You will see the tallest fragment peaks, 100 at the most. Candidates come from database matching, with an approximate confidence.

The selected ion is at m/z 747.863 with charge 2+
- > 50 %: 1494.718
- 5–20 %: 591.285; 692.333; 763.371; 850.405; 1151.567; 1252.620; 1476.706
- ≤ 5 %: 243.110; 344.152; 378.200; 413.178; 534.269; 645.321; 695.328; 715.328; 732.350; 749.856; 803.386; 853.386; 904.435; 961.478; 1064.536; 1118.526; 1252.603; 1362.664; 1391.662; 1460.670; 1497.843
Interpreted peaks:
534.269 y_4
591.285 y_5
692.333 y_6
763.371 y_7
850.405 y_8
1064.536 y_9
1151.567 y_10
1252.620 y_11
243.110 b_2
344.152 b_3
645.321 b_5
732.350 b_6
803.386 b_7
904.435 b_8
1362.664 y_12-H2O
413.178 b_4-H2O
715.328 b_6-NH3
1494.718 prec
Ranked matches:
1. NQTSK[hydroxyisobutyryl]SATGPFDR (very likely)
Elemental formula: C62H99N19O24; Calculated monoisotopic mass: 1493.7110 Da; Share of listed intensity explained: 81%; Bonds covered: 8 of 12; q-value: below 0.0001

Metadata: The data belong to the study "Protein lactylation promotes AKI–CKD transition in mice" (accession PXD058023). Sampled organism(s): Mus musculus. Conditions of this sample: material: kidney. The proteins had been digested by trypsin. Acquisition instrument: timsTOF Pro. Fragment m/z values are singly charged equivalents where a charge could be assigned, and as recorded otherwise.